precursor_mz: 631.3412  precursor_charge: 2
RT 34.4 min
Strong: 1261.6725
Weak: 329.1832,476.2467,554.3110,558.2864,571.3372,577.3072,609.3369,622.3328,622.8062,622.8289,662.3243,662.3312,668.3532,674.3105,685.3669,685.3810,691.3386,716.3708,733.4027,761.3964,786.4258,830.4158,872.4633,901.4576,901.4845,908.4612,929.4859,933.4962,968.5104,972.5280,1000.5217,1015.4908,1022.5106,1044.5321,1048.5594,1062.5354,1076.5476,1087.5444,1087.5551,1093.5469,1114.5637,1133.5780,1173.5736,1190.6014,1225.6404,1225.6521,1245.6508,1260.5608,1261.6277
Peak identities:
571.3372: y4
685.3810: y5
786.4258: y6
933.4962: y7
1062.5354: y8
1133.5780: y9
329.1832: b3
476.2467: b4
577.3072: b5
691.3386: b6
1087.5551: b9
554.3110: y4-NH3
668.3532: y5-NH3
1044.5321: y8-H2O
558.2864: y9-H2O²⁺
674.3105: b6-NH3
622.3328: prec-H2O²⁺
622.8289: prec-NH3²⁺
1261.6725: prec
Proposed peptide: KAEFTNPWIR
Estimated confidence: near certain
Mods: none; Error: +5.0 ppm; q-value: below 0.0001; From protein: DUF3472 domain-containing protein (D1632_14290, A0A3M7LB49); Position in protein: 383-392; Precursor neutral mass: 1260.668 Da; Residues whose order the peaks leave open: P7-I9

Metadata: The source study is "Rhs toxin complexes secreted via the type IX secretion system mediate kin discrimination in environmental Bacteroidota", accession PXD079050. Sample: Chryseobacterium nematophagum. Overnight culture supernatants were filtered and proteins precipitated with TCA, then digested with trypsin by FASP. Peptides were run by nanoLC on a C18 Aurora column coupled to a timsTOF HT in DDA-PASEF mode. Peptides were generated by digestion with trypsin. Instrument for these spectra: timsTOF HT.